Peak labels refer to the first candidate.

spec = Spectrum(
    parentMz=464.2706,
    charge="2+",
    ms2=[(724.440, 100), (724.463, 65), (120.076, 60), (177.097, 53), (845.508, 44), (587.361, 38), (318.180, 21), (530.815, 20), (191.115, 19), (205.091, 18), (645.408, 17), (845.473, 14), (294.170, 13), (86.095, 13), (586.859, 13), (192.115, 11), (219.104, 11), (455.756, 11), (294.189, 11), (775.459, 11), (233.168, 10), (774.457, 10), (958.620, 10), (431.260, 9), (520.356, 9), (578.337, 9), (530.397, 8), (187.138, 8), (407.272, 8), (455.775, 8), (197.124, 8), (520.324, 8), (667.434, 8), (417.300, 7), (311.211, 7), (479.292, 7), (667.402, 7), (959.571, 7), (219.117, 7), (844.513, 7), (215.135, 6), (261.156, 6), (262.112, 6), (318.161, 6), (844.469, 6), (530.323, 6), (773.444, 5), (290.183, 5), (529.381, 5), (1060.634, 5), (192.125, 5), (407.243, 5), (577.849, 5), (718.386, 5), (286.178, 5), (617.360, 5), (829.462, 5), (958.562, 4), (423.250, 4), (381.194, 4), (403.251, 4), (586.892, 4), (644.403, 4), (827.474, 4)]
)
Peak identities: y2 +NK at 261.156, y3 +G at 318.180, y5 +IV at 530.323, b7 at 667.402, b4-NH3 at 381.194, precursor-NH3^2+ at 455.756, imm(L/I) at 86.095
Ranking:
1. GRSPIVGNK, 0.90
Chemical formula: C39H70N14O12
Theoretical neutral mass: 926.5298 Da
Precursor mass error: -3.4 ppm
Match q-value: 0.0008
Taxon: Homo sapiens
Order not shown by the fragments: G1-P4, I5-V6, N8-K9

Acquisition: The sample material stems from Homo sapiens. Deep proteome profiling of a human induced pluripotent stem cell line by single-shot LC-MS/MS on a two-meter monolithic silica C18 capillary column without prefractionation. there are no experimental groups. Sample details: strain: 414C2 induced pluripotent stem cell line; material: cells. enzyme=trypsin. Data acquired on TripleTOF 5600.